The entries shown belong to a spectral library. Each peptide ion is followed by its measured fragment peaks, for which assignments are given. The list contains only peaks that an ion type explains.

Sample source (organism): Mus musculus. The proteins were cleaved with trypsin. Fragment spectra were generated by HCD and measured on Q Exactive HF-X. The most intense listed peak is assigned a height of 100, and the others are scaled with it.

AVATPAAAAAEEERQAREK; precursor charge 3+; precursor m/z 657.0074
• '143.118': 31 (a2)
• '147.112': 13 (y1)
• '171.112': 25 (b2)
• '240.134': 5 (int(PAA))
• '242.149': 14 (b3)
• '243.145': 6 (y4-H2O 2+)
• '343.199': 5 (b4)
• '694.345': 9 (y12 2+)
• '729.866': 13 (y13 2+)
• '765.387': 14 (y14 2+)
• '769.383': 7 (b16 2+)
• '805.396': 14 (y15-NH3 2+)
• '813.911': 100 (y15 2+)
• '864.441': 14 (y16 2+)
• '890.947': 10 (y17-H2O 2+)
• '899.954': 60 (y17 2+)
Estimated confidence: 99%